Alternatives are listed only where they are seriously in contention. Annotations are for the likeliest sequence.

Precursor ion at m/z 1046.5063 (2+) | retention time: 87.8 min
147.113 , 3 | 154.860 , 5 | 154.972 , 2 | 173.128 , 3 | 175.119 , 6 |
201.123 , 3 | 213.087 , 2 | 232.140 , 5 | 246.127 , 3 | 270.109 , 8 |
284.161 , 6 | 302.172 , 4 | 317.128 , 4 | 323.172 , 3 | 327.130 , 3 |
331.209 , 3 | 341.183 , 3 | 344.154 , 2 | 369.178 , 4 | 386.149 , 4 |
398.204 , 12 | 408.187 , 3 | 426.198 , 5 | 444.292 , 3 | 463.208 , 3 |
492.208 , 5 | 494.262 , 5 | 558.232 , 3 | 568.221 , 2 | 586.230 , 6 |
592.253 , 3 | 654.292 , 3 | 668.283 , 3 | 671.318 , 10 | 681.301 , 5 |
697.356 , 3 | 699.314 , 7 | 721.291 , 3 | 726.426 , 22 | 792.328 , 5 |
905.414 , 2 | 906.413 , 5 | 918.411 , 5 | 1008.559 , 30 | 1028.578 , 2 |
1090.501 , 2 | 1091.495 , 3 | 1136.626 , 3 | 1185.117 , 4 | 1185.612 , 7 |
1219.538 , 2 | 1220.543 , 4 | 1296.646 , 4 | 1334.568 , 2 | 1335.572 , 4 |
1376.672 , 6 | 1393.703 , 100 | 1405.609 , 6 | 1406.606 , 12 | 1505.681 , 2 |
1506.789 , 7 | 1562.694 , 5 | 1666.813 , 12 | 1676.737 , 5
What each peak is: 175.119 (y1), 213.087 (int PD), 232.140 (y2), 270.109 (b3), 317.128 (int GVC[Carbamidomethyl]), 327.130 (b4), 331.209 (y3), 369.178 (int PDGV), 386.149 (int PC[Carbamidomethyl]Q), 398.204 (a5), 408.187 (b5-H2O), 426.198 (b5), 444.292 (y4), 558.232 (a6), 568.221 (b6-H2O), 586.230 (b6), 668.283 (int PC[Carbamidomethyl]QPGQ), 671.318 (a7), 681.301 (b7-H2O), 697.356 (y13++), 699.314 (b7), 726.426 (y7), 1008.559 (y10), 1136.626 (y11), 1296.646 (y12), 1376.672 (y13-NH3), 1393.703 (y13), 1506.789 (y14), 1666.813 (y15)
Leading candidate: GPDGVC[Carbamidomethyl]IPC[Carbamidomethyl]QPGQPGQLVGR - 0.99
Elemental formula: C87H142N28O28S2 | Monoisotopic mass: 2090.9990 Da | Precursor mass error: -0.4 ppm | Cleavages seen: 13 of 19 | Protein: Long-chain fatty acid transport protein 4 (Slc27a4, Q91VE0) | Residues: 431-450 | Species: Mus musculus | Measured neutral mass: 2090.998 Da | Order taken from the database: G1-D3, P11-Q13, P14-Q16

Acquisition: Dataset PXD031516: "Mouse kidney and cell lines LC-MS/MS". Species of origin: Mus musculus. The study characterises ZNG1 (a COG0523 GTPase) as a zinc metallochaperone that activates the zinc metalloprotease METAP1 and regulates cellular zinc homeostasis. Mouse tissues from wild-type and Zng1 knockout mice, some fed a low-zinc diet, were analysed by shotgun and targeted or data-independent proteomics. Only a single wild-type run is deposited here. Sample details: genotype: wild type. Protein digestion was performed with trypsin. The technique used to fragment the peptides was HCD.